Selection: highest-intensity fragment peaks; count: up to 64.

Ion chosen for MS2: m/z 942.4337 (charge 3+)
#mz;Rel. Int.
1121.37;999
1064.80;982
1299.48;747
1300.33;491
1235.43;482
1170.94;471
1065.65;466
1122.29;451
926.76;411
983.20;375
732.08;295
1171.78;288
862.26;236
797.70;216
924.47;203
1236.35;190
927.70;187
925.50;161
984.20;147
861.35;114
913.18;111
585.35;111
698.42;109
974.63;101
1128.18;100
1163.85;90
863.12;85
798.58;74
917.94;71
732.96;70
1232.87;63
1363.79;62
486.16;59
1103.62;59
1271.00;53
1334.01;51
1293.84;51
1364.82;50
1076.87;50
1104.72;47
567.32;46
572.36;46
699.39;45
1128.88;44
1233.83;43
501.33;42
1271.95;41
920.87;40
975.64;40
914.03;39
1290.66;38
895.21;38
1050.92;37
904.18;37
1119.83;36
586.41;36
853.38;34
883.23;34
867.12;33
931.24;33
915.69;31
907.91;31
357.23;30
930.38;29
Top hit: DIGAEVIYLEEMPEEERGEM(ox)KAEAA
Chance of being right: 0.95
Could also be: none close
Precursor error: +0.3 ppm
Matched intensity: 63%
Bond coverage: 12 of 24
Order taken from the database: D1-I2, G3-A4, P13-E16, R17-A24
Fragment annotation: b4 at 357.23, b5 at 486.16, b6-H2O at 567.32, b6 at 585.35, b6 13C at 586.41, b7 at 698.42, b7 13C at 699.39, y13++ at 732.08, y14++ at 797.70, b8 at 861.35, y15++ at 862.26, b24+++ at 913.18, b16++ at 924.47, y16++ at 926.76, b9 at 974.63, b9 13C at 975.64, y17++ at 983.20, y18++ at 1064.80, b10 at 1103.62, b10 13C at 1104.72, y19++ at 1121.37, y20++ at 1170.94, y21++ at 1235.43, y23++ at 1299.48, b12 at 1363.79, b12 13C at 1364.82

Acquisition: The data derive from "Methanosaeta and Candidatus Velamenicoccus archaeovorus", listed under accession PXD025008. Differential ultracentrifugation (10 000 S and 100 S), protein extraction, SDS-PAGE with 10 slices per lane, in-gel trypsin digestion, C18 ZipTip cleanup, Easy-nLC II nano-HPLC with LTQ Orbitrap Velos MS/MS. Sample details: run type: fraction series; organism: Methanosaeta and Candidatus Velamenicoccus archaeovorus (enrichment culture); material: cells; medium: methanogenic medium with limonene as carbon source; fraction: gel slice 10. The peptides come from proteins digested with trypsin. Instrument: LTQ Orbitrap Velos, CID. MS2 resolution: low (0.5 m/z tolerance).